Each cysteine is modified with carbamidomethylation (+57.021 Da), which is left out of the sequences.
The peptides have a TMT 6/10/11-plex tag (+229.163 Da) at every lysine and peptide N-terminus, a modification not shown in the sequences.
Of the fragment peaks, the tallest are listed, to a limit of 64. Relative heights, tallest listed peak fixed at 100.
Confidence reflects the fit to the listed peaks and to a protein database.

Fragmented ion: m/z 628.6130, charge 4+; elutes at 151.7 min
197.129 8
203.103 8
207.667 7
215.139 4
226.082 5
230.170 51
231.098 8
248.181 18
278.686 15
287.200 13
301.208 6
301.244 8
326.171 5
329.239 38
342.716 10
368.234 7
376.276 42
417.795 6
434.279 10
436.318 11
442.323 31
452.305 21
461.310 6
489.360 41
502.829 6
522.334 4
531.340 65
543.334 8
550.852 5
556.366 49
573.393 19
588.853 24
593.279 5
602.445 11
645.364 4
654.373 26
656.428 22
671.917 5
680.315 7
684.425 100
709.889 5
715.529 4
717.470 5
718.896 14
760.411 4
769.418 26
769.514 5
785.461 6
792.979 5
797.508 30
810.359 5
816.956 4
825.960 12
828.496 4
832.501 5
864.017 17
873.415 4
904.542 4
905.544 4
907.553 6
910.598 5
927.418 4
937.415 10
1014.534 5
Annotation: y1 +K (376.276) | y3++ +TK (417.795) | y4++ +S (461.310) | b1 +V (329.239) | b2 +I (442.323) | b3 +N (556.366) | b4 +Q (684.425) | b5 +I (797.508) | b6 +L (910.598) | y4-H2O++ (452.305) | a1 (301.244) | a4 (656.428) | a5 (769.514) | tag ion (230.170)
Peptide: VINQILTEM[Oxidation]DGMSTKK [45%]; alternatively VINQILTEMDGM[Oxidation]STKK [45%]
Protein match: Transitional endoplasmic reticulum ATPase (VCP, P55072)
Residues: 600-615
Species: Homo sapiens
Likely interfering peptide: ALELENDRLLLK, charge 3, m/z 629.06; its peaks: y2 (489.360) | b3 (543.334) | y3 (602.445) | y4 (715.529) | b5 (785.461) | b7 (1014.534)

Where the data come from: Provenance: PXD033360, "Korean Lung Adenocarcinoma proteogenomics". The biological material was derived from Homo sapiens. Recorded for this sample: material: lung tissue; clinical group: never-smoker lung adenocarcinoma without EGFR or ALK alteration; extract: tryptic peptides, high-pH reversed-phase fraction, global proteome; fraction: 23. Protein digestion was performed with trypsin. The spectra come from Q Exactive, and fragmentation was by HCD.